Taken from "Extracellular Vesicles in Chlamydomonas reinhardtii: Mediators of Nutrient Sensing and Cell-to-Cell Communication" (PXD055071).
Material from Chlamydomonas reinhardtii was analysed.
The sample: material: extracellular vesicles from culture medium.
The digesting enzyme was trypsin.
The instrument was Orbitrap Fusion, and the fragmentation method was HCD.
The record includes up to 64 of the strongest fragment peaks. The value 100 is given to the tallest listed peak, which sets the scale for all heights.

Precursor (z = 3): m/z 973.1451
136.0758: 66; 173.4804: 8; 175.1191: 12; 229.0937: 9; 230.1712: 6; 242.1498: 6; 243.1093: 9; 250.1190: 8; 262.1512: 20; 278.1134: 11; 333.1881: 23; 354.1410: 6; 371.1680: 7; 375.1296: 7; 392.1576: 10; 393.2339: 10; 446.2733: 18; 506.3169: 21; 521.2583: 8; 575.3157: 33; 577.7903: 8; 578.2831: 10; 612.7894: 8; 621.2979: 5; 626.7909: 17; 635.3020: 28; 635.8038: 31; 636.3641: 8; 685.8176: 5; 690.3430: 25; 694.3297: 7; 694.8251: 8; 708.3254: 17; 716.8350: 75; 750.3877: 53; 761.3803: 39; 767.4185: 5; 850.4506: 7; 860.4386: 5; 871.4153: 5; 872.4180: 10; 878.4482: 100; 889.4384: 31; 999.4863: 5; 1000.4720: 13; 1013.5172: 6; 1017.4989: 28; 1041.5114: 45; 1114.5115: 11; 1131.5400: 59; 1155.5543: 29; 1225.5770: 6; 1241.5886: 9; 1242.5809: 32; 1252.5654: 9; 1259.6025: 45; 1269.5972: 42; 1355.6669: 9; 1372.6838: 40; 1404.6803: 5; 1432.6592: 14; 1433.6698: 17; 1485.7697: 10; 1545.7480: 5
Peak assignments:
| m/z | ion |
|---|---|
| 136.0758 | Y immonium |
| 175.1191 | y1 |
| 229.0937 | internal NN |
| 230.1712 | tag ion |
| 242.1498 | internal LQ |
| 243.1093 | internal QN |
| 250.1190 | internal YN-CO |
| 262.1512 | y2 |
| 278.1134 | internal YN |
| 333.1881 | y3 |
| 371.1680 | internal QNQ |
| 392.1576 | internal YNN |
| 393.2339 | b1 |
| 446.2733 | y4 |
| 506.3169 | b2 |
| 575.3157 | y5 |
| 621.2979 | y11-H2O++ |
| 690.3430 | y6 |
| 750.3877 | b4 |
| 761.3803 | y7 |
| 850.4506 | a5 |
| 860.4386 | b5-H2O |
| 872.4180 | y8-NH3 |
| 878.4482 | b5 |
| 889.4384 | y8 |
| 999.4863 | y9-H2O |
| 1000.4720 | y9-NH3 |
| 1013.5172 | a6 |
| 1017.4989 | y9 |
| 1041.5114 | b6 |
| 1114.5115 | y10-NH3 |
| 1131.5400 | y10 |
| 1155.5543 | b7 |
| 1241.5886 | y11-H2O |
| 1242.5809 | y11-NH3 |
| 1252.5654 | b8-NH3 |
| 1259.6025 | y11 |
| 1269.5972 | b8 |
| 1355.6669 | y12-NH3 |
| 1372.6838 | y12 |
| 1432.6592 | b9 |
| 1433.6698 | b9 isotope |
| 1485.7697 | y13 |
| 1545.7480 | b10 |
ID: [TMT6plex]-YIEDQYNNYLLQNQQADELASR - 99%
Elemental formula: C124[13C]4H194N33[15N]O44; Calculated monoisotopic mass: 2916.4093 Da; Precursor mass error: +1.4 ppm; Share of listed intensity explained: 78%; Bond coverage: 20 of 21; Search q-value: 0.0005; From protein: Intraflagellar transport protein 172 (IFT172, Q5DM57); Residues whose order the peaks leave open: E3-D4